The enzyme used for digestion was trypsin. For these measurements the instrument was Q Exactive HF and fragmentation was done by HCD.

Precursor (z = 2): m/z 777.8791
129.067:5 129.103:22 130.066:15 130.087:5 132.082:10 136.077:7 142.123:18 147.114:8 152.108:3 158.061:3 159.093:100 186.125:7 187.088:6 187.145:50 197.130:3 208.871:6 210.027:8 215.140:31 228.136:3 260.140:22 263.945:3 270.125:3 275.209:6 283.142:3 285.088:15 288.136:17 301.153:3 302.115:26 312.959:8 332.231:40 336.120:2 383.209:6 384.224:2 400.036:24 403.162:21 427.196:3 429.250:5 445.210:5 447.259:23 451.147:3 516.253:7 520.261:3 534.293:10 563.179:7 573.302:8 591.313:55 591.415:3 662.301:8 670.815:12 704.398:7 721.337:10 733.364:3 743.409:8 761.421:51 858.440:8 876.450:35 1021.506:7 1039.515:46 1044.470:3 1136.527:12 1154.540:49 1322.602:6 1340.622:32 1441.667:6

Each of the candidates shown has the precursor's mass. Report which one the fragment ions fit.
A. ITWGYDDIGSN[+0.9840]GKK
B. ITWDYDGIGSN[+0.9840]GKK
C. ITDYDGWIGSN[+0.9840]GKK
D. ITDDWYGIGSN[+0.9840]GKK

B

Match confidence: confident, 99%
Ions assigned: {"y1": 147.11, "y2": 275.21, "y3": 332.23, "y4": 447.26, "y5": 534.29, "y6": 591.31, "y7": 704.40, "y8": 761.42, "y9": 876.45, "y10": 1039.52, "y10++": 520.26, "y11": 1154.54, "y12": 1340.62, "y12++": 670.82, "y13": 1441.67, "y13++": 721.34, "b2": 215.14, "b4": 516.25, "y1-H2O": 129.10, "y1-NH3": 130.09, "y4-H2O": 429.25, "y6-H2O": 573.30, "y8-H2O": 743.41, "y9-H2O": 858.44, "y10-H2O": 1021.51, "y11-H2O": 1136.53, "y12-H2O": 1322.60, "y12-NH3++": 662.30, "b2-H2O": 197.13, "b3-H2O": 383.21, "a2": 187.15, "int(GK)": 186.13, "int(GIG)": 228.14, "int(TW-CO)": 260.14, "int(TW-H2O)": 270.13, "int(TW)": 288.14, "int(N[+0.9840]GK)": 301.15, "int(WD)": 302.12, "int(YDG)": 336.12, "int(TWD)": 403.16, "int(DYDG)": 451.15, "Y immonium": 136.08, "W immonium": 159.09}